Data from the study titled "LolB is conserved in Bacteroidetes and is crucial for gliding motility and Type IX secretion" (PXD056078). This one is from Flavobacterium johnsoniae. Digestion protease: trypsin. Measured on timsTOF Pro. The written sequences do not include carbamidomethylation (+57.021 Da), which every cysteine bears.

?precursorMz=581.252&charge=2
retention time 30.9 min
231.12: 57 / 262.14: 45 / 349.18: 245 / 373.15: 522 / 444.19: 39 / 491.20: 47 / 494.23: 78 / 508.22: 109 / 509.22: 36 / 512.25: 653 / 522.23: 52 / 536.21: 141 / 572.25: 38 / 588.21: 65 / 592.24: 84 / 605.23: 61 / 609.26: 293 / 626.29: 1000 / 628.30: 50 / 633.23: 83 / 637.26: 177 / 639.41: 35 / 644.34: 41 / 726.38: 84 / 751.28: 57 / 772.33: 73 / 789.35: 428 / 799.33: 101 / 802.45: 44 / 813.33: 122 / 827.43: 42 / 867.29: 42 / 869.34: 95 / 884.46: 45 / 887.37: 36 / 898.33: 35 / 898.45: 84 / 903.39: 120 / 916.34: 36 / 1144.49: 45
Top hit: [Gln->pyro-Glu]-QFNYNYSSR - 99%
Formula: C52H68N14O17
Matched intensity: 72%
Source protein: Beta-barrel assembly machine subunit BamA (SAMN05444388_101222, A0A1M5G2H4)
Protein positions: 548-556
Species: Flavobacterium johnsoniae
Measured neutral mass: 1160.489 Da
Order taken from the database: Q1-F2, S7-R9
Identified fragments:
- y3, 349.18
- y4, 512.25
- y5, 626.29
- y6, 789.35
- y7, 903.39
- b3, 373.15
- b4, 536.21
- b6, 813.33
- y4-18, 494.23
- y5-17, 609.26
- y6-17, 772.33
- b5-17, 633.23
- a4, 508.22
- precursor-18^2, 572.25